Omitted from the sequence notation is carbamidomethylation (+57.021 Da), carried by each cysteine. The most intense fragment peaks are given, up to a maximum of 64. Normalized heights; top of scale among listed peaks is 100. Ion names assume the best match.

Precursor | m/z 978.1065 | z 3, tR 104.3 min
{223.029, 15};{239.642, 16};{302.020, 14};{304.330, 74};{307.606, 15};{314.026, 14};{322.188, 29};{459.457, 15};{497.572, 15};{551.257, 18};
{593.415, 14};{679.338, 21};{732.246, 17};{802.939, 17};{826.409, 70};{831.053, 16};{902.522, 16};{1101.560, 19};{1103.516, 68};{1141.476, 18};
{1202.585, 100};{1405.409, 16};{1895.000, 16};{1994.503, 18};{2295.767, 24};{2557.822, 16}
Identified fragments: y2 at 322.188; y5 at 679.338; y6 at 826.409; y8 at 1103.516; y9 at 1202.585; b12 at 1141.476
Leading candidate: STAGDTHLGGEDFDNNVVNYFVEEFR - 60%

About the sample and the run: The sample was digested using trypsin. Measurements were performed with Q Exactive as the instrument.